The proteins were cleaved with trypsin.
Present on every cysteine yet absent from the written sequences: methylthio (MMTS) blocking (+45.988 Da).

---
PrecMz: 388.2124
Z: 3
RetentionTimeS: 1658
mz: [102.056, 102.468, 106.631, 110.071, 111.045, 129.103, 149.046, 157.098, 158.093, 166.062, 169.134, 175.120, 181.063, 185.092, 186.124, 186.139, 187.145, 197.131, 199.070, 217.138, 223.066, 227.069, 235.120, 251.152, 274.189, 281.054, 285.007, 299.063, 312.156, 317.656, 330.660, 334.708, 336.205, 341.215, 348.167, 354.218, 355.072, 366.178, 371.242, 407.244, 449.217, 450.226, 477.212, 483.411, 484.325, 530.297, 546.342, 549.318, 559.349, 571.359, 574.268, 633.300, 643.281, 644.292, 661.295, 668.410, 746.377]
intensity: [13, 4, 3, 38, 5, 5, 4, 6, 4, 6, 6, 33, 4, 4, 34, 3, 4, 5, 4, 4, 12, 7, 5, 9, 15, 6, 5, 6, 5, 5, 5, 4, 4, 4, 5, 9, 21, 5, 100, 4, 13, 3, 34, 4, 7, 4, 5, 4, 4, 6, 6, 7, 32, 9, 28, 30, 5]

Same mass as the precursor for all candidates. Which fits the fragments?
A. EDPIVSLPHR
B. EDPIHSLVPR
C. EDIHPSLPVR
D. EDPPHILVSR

C
The b and y ions that match come to 1 for A, 5 for B, 8 for C and 1 for D.

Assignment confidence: confident, 99%
Peak annotations: y3 371.242; imm. H 110.071; b4-H2O 477.212; y3^2+ 186.124; y1 175.120; y6 668.410; b6-H2O 661.295; y2 274.189; a1 102.056; internal IH 251.152; y3-NH3 354.218; y4 484.325; b2-H2O 227.069; internal PS-CO 157.098; y5 571.359; internal PV-CO 169.134; b5-H2O 574.268; internal PV 197.131; internal DIH 366.178; internal HP 235.120; y6^2+ 334.708; y1-NH3 158.093; internal PS 185.092